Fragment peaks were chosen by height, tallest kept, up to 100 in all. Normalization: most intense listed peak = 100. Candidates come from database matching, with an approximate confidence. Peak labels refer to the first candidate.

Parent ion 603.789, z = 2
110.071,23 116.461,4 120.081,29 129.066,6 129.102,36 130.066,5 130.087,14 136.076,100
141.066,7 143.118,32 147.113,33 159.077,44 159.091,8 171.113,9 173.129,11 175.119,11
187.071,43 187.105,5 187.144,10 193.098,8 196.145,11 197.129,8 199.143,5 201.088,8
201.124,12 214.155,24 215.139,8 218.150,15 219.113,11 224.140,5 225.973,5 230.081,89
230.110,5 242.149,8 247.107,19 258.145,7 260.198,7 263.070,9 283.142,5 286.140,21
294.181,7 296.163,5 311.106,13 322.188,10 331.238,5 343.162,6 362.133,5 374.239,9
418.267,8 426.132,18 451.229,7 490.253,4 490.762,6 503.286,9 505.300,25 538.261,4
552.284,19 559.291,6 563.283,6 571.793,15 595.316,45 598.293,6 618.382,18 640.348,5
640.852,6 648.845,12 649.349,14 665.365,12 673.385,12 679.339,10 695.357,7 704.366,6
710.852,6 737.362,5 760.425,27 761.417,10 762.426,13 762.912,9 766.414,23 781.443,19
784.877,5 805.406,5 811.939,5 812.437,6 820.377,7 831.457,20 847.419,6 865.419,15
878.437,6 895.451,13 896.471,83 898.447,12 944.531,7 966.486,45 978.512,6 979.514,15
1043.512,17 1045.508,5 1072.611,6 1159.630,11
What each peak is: 129.102 [y1-H2O]; 130.087 [y1-NH3]; 136.076 [imm Y]; 147.113 [y1]; 201.124 [y2-NH3]; 218.150 [y2]; 247.107 [b2-CH4SO]; 311.106 [b2]; 331.238 [y3]; 362.133 [b3-CH4SO]; 418.267 [y4]; 426.132 [b3]; 505.300 [y5]; 571.793 [precursor-CH4SO(2+)]; 618.382 [y6]; 781.443 [y7]; 896.471 [y8]; 979.514 [y9-CH4SO]; 1043.512 [y9]
First choice: YM[+15.9949]DYLSSLAK
How sure: firm
Calculated monoisotopic mass: 1205.5638 Da
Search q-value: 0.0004
Neutral mass: 1205.563 Da
Peptide ends: one end was not made by the enzyme

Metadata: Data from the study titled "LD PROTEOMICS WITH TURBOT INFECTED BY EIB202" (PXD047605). Organism of origin: Scophthalmus maximus. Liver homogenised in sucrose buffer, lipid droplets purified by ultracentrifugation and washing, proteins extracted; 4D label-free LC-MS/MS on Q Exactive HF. Recorded for this sample: material: liver lipid droplets; time: 48 hours post-injection; treatment: PBS injection (control). Protease for the digest: trypsin. Instrument: Q Exactive HF; fragmentation: HCD.